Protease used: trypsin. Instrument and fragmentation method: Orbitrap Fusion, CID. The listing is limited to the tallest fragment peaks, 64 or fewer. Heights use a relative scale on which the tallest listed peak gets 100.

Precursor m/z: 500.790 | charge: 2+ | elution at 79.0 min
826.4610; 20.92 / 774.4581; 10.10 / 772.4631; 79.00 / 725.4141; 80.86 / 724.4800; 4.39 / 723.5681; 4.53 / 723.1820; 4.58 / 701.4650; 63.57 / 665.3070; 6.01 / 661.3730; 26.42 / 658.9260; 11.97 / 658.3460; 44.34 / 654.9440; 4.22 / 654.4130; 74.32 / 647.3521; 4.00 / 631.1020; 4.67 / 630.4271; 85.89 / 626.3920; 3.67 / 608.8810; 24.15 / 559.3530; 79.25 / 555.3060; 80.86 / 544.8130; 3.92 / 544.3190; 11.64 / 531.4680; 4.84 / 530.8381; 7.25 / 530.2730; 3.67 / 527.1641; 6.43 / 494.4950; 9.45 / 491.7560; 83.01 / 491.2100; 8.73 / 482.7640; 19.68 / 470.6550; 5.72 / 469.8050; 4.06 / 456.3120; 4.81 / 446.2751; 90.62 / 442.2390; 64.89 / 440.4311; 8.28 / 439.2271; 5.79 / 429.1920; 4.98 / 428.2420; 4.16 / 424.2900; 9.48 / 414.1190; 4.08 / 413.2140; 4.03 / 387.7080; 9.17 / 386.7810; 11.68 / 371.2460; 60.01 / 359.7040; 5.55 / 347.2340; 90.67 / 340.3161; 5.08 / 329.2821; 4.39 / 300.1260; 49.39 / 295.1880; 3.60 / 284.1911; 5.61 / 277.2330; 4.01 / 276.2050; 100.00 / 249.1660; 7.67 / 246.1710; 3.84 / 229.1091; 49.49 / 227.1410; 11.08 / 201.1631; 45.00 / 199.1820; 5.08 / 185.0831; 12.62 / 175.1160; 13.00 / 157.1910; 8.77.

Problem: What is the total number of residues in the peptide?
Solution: Residue count: 10.

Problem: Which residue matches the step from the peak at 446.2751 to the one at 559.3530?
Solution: The gap is 113.0779, which matches leucine or isoleucine (L/I), residue mass 113.0841.

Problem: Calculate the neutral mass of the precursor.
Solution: 999.565 Da, where the mass equals 2 times (m/z − 1.00728).

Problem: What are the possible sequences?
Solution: DLAAALVATR
Match probability: 99%
Competing matches: none

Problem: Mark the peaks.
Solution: 175.1160 y1 | 446.2751 y4 | 559.3530 y5 | 772.4631 y8 | 555.3060 b6 | 725.4141 b8 | 826.4610 b9 | 284.1911 internal-ALV

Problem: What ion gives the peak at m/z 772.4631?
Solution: The ion y8 gives the peak at m/z 772.4631; it corresponds to the last 8 residues (AAALVATR), charge 1+.

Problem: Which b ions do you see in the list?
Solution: b6, b8 and b9.